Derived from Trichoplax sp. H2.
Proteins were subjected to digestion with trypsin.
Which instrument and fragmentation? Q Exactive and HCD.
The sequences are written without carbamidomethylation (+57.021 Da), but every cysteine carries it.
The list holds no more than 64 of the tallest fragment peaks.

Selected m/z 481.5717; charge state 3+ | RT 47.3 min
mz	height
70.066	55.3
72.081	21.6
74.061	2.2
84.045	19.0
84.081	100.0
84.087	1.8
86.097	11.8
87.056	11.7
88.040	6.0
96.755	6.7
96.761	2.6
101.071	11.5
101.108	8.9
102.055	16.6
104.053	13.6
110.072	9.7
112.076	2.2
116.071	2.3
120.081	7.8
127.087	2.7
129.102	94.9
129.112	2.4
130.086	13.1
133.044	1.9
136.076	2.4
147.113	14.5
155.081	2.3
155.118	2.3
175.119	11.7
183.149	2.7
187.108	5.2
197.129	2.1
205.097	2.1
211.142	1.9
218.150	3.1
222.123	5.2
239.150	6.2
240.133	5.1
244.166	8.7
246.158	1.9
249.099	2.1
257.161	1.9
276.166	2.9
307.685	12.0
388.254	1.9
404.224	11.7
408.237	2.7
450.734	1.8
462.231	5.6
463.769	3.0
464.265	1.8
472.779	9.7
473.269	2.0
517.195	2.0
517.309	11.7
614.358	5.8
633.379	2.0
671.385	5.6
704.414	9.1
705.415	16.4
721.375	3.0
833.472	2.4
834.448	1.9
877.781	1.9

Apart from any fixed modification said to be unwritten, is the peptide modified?
The answer is no.

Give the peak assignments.
y1: 175.119
y2: 276.166
y3: 404.224
y4: 517.309
y5: 614.358
y5^2: 307.685
y6: 671.385
a1: 87.056
immonium P: 70.066
immonium T: 74.061
immonium E-18: 84.045
immonium L/I: 86.097
immonium Q: 101.071
immonium E: 102.055
immonium R: 129.112

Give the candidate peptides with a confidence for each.
NNREEEGPLQTR [high, 98%]

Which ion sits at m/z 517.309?
That's y4 at m/z 517.309, in other words the last 4 residues (LQTR), charge 1+.